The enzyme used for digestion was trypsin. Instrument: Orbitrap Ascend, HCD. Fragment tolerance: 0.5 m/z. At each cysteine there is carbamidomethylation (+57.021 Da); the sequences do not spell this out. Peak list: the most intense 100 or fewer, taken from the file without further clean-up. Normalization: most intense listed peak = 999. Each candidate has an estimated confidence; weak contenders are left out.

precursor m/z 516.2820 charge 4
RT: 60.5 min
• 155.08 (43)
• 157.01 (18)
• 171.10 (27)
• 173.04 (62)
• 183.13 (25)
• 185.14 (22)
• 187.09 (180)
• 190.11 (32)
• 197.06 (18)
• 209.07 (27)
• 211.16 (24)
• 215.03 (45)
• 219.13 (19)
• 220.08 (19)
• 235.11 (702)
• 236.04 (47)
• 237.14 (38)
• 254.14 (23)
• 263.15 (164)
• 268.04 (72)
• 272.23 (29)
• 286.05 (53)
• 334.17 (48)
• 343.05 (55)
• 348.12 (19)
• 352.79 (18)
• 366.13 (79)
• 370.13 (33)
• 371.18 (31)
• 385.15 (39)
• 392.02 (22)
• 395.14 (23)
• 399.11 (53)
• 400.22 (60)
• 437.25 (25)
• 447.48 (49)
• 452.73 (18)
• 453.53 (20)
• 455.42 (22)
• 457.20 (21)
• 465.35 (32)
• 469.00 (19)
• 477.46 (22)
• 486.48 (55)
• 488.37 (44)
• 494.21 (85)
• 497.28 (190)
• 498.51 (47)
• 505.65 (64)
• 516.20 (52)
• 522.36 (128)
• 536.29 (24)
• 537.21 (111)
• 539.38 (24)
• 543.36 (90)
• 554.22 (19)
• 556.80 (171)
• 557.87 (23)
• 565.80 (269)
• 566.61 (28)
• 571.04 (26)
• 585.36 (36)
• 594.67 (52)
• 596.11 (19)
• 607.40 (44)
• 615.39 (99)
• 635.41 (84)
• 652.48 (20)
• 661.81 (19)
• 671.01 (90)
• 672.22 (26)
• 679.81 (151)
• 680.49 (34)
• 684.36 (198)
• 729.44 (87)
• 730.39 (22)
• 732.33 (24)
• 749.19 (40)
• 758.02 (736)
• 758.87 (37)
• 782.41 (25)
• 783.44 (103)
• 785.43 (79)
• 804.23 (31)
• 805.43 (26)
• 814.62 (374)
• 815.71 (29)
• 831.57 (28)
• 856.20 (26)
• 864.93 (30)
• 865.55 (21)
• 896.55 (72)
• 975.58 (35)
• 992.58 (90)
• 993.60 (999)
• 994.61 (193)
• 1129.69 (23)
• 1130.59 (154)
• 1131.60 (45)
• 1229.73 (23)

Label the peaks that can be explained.
- y1 +R(+10), 185.14
- y3 +TN, 400.22
- y4 +H, 537.21
- y5 +F, 684.36
- y6 +V, 783.44
- y7 +L, 896.55
- y8 +P, 993.60
- y8++, 497.28
- y9 +H, 1130.59
- y9++, 565.80
- y10 +V, 1229.73
- y10++, 615.39
- y11++ +E, 679.81
- y12++ +V, 729.44
- y13++ +G, 758.02
- y14++ +L, 814.62
- y14+++, 543.36
- b2 +YV, 263.15
- b3 +A, 334.17
- y8-H2O, 975.58
- y9-H2O++, 556.80
- y11-H2O++, 671.01
- a2, 235.11
- y8 13C, 994.61
- y9 13C, 1131.60

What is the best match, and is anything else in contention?
YVATLGVEVHPLVFHTNR(+10)
Estimated probability: 99%

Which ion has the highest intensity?
The annotation at m/z 993.60 is y8, which stands for the last 8 residues (PLVFHTNR), charge 1+.

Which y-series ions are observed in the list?
y1, y3, y4, y5, y6, y7, y8, y9, y10, y11, y12, y13 and y14.

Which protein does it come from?
GTP-binding nuclear protein Ran (RAN, P62826), residues 39 to 56.